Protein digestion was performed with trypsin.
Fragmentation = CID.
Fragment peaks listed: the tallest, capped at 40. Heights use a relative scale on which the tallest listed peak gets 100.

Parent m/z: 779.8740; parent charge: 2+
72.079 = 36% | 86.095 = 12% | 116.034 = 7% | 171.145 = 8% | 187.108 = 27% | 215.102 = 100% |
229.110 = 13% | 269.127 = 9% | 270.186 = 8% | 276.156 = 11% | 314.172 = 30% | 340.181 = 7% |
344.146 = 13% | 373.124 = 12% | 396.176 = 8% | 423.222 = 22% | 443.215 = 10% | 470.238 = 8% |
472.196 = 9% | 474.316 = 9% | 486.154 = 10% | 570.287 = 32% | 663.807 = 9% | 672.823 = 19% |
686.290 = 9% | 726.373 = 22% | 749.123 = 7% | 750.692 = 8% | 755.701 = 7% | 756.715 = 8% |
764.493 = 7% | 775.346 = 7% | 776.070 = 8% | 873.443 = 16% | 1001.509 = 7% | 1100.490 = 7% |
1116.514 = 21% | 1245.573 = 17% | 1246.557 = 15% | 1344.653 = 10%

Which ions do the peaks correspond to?
y2 +EK (276.156), y3 +F (423.222), y4 +F (570.287), y6 +GV (726.373), y7 +F (873.443), y8 +Q (1001.509), y9 +D (1116.514), y10 +E (1245.573), y11 +V (1344.653), y11++ (672.823), b2 +DV (215.102), b3 +V (314.172), b4 +E (443.215), b6 +DQ (686.290), a2 (187.108), internal-VED (344.146), imm V (72.079)

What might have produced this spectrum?
DVVEDQFGVFFEK
Probability: 99%
Lower-ranked matches: none

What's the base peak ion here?
The peak at m/z 215.102 comes from b2, that is, the first 2 residues (DV), charge 1+.

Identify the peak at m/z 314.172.
m/z 314.172, ion b3, the first 3 residues (DVV), charge 1+.

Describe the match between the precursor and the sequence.
The expected m/z is 779.8748, making the error -1.1 ppm.

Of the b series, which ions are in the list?
b2, b3, b4 and b6.